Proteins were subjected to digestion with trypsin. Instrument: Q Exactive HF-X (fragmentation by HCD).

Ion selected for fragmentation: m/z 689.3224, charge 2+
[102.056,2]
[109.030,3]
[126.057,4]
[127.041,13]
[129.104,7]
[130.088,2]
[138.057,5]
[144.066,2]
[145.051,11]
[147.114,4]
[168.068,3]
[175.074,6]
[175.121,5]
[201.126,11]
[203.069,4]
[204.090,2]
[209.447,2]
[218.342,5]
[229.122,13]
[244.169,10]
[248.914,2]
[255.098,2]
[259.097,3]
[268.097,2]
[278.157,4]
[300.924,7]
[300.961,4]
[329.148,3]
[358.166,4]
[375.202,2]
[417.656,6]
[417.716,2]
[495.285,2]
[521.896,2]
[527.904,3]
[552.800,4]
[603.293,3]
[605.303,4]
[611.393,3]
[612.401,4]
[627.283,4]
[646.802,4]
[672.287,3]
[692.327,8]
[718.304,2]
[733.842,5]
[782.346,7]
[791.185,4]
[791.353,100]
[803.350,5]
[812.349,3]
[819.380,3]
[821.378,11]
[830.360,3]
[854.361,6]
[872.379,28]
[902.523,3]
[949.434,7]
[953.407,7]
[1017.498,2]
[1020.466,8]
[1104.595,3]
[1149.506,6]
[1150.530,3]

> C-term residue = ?
Arginine, written R.

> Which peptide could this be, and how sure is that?
VEEAQESTEAER (prob. 0.99)

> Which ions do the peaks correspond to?
229.122,b(2)
201.126,a(2)
821.378,y(7)
692.327,y(6)
1020.466,y(9)
949.434,y(8)
1149.506,y(10)
803.350,y(7)-H2O
175.121,y(1)
605.303,y(5)
358.166,b(3)
375.202,y(3)
102.056,immonium E

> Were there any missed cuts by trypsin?
No missed sites.

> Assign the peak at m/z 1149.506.
What appears at m/z 1149.506 is y(10), namely the last 10 residues (EAQESTEAER), charge 1+.

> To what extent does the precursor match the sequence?
Theory gives m/z 689.3101; the error is then +17.9 ppm.

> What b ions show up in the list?
b2 and b3.